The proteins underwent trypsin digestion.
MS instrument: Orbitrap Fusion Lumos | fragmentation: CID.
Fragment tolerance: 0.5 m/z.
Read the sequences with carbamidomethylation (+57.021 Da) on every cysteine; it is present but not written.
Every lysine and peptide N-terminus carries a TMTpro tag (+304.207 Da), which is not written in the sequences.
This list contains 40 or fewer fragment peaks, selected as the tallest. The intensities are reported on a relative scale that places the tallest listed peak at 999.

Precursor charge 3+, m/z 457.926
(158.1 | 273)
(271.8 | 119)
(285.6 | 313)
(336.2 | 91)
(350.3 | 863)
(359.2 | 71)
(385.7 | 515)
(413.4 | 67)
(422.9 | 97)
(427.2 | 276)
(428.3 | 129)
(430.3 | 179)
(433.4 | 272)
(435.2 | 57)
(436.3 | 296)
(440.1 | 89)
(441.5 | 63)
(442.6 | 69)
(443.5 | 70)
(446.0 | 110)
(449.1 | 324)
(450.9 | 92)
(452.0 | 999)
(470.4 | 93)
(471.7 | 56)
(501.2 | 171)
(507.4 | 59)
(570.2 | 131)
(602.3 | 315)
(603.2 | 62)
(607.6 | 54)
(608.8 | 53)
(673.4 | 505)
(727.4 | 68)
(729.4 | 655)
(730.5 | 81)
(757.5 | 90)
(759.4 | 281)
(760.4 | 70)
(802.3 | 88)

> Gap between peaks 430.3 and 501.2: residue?
Taking the difference yields 70.9, in agreement with alanine (A), residue mass 71.0.

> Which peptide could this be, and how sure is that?
1. QHEATAAALR | almost certain, 99%

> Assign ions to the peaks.
y1-NH3: 158.1
b2++: 285.6
b3++: 350.3
y3: 359.2
b4++: 385.7
b5-H2O++: 427.2
y4: 430.3
b1: 433.4
b5++: 436.3
prec-H2O+++: 452.0
y9++: 470.4
b6++: 471.7
y5: 501.2
b7++: 507.4
b2: 570.2
y6: 602.3
y6 isotope: 603.2
y7: 673.4
y8: 802.3

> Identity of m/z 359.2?
The annotation at m/z 359.2 is y3, which stands for the last 3 residues (ALR), charge 1+.

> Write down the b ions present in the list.
b1, b2, b3, b4, b5, b6 and b7.